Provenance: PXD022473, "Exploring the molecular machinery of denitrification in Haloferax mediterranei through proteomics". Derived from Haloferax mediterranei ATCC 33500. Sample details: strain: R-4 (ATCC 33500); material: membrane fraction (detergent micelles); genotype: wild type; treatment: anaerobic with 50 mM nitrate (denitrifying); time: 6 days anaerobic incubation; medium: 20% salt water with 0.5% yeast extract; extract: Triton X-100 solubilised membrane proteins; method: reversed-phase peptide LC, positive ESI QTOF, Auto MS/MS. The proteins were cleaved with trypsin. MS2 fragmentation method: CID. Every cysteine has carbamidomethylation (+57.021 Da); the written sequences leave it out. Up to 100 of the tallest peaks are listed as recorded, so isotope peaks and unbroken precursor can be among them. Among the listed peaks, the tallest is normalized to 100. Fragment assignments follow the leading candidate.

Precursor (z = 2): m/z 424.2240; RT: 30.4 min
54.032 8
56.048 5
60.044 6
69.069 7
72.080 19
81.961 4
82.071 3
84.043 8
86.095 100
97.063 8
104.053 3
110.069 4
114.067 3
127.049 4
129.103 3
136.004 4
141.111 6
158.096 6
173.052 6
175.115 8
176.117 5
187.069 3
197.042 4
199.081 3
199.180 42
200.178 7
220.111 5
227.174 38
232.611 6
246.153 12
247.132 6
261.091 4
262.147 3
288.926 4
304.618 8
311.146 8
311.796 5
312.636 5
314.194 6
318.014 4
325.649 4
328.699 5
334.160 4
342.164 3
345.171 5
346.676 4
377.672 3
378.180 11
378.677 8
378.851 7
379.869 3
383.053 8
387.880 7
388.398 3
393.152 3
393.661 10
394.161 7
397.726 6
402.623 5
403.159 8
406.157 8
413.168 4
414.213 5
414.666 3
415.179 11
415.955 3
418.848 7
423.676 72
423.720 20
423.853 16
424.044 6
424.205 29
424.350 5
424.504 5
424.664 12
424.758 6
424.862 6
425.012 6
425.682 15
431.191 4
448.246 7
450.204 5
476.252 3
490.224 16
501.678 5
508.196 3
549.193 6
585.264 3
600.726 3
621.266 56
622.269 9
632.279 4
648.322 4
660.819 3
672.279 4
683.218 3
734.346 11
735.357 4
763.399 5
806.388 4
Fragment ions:
ion	m/z
immonium E-H2O	84.043
immonium L/I	86.095
immonium M	104.053
y1+	175.115
a2+	199.180
b2+	227.174
y2+	246.153
y4+	490.224
y5+	621.266
y5+ 13C	622.269
y6+	734.346
Top hit: ILMEDAR
How sure: near certain
Modified residues: none
Precursor error: +7.7 ppm
Intensity explained: 34%
Bonds covered: 5 of 6
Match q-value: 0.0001
Protein match: ArsR family transcriptional regulator (lrp, I3R8G0)
Protein positions: 13-19
Order not fixed by the main ion series: E4-D5